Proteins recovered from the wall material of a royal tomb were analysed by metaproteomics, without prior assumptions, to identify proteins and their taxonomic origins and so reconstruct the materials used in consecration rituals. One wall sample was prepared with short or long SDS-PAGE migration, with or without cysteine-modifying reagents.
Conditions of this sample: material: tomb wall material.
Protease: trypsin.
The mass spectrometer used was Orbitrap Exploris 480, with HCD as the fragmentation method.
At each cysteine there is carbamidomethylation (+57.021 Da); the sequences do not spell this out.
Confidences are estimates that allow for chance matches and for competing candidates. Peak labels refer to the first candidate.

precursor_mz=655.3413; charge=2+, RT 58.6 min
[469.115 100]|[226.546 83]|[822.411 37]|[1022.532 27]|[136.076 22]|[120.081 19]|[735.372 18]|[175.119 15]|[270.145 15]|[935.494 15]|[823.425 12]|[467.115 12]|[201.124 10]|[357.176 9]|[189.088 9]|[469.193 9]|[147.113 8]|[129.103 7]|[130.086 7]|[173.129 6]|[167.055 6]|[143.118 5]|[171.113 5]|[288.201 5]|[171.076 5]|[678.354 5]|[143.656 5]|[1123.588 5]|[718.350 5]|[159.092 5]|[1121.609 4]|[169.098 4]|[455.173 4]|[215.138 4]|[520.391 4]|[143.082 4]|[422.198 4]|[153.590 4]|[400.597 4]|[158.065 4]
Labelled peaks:
y10	1022.532
immonium F	120.081
y7	735.372
y1	175.119
b3-H2O	270.145
y9	935.494
b4-H2O	357.176
b2	189.088
y2	288.201
b2-H2O	171.076
y6	678.354
y7-NH3	718.350
y11	1121.609
Candidate sequences:
1. STVSSLGADGFIR: high, 95%
PTMs: none
Elemental formula: C56H92N16O20
Calculated mass: 1308.6674 Da
Bonds covered: 7 of 12
Residues whose order the peaks leave open: S1-T2, S5-L6, A8-F11